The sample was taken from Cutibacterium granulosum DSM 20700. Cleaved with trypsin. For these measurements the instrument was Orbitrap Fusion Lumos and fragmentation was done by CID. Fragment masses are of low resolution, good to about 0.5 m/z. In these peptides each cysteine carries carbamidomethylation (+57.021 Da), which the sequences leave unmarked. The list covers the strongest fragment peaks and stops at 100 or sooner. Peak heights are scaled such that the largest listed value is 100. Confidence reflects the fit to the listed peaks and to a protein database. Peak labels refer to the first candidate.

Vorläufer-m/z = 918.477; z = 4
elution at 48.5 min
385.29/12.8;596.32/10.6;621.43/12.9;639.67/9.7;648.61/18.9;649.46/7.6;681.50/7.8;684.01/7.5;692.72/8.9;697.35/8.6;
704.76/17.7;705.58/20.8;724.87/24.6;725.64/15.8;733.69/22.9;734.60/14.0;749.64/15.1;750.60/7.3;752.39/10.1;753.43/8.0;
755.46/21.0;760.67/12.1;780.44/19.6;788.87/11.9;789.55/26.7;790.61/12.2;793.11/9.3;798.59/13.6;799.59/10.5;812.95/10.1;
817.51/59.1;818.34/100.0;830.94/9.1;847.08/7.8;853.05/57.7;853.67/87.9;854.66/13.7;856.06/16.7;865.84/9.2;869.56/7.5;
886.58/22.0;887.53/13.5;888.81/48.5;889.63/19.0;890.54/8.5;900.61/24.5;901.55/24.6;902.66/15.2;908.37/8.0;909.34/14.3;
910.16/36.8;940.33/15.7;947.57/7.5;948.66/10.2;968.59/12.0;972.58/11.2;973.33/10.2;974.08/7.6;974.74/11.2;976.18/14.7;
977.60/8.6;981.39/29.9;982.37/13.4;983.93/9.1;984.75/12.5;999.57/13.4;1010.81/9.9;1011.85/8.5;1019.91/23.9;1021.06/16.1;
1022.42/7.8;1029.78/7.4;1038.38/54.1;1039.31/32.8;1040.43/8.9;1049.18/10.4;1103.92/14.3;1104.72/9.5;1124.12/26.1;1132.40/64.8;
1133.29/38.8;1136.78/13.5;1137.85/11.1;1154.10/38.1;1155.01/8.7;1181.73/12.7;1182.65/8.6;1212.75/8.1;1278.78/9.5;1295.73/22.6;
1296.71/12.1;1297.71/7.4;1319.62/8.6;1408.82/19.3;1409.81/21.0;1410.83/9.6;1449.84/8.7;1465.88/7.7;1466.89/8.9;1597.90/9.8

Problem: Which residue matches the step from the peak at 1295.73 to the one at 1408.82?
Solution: The peaks are 113.09 apart, matching leucine or isoleucine (L/I) with residue mass 113.08.

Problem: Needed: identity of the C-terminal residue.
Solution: R, that is, arginine.

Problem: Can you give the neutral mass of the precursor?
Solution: Multiplying (m/z − 1.00728) by 4 gives a neutral mass of 3669.879 Da.

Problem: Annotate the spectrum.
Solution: y3 +LPR = 385.29, y5 +HV = 621.43, y6 +Q = 749.64, y7 +H = 886.58, y8 +L = 999.57, y9 +H = 1136.78, y11 +AA = 1278.78, y14 2+ +AGI = 760.67, y16 2+ +GG = 817.51, y17 2+ +A = 853.05, y18 2+ +A = 888.81, y21 2+ +NQG = 1038.38, y23 2+ +GM = 1132.40, y29 3+ = 974.08, b7 = 752.39, b9 +PQ = 977.60, b11 +GF = 1181.73, b12 +N = 1295.73, b12 2+ = 648.61, b13 +I = 1408.82, b14 +G = 1465.88, b16 2+ +MN = 856.06, b18 2+ +QG = 948.66, b19 2+ +A = 983.93, y7-NH3 = 869.56, b20 2+ or y30 3+ = 1019.91, y6 iso1 = 750.60, y7 iso1 = 887.53, y9 iso1 = 1137.85, b11 iso1 = 1182.65, b12 iso1 = 1296.71, b13 iso1 = 1409.81

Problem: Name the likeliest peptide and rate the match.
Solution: VLTDVSHPQGFNIGMNQGAAGGAGIAAHLHQHVLPR
Probability correct: 0.99
Alternatives: nothing close

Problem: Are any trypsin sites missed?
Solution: Missed cleavages: none.

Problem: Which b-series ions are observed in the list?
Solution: b7, b9, b11, b12, b13, b14, b16, b18 and b19.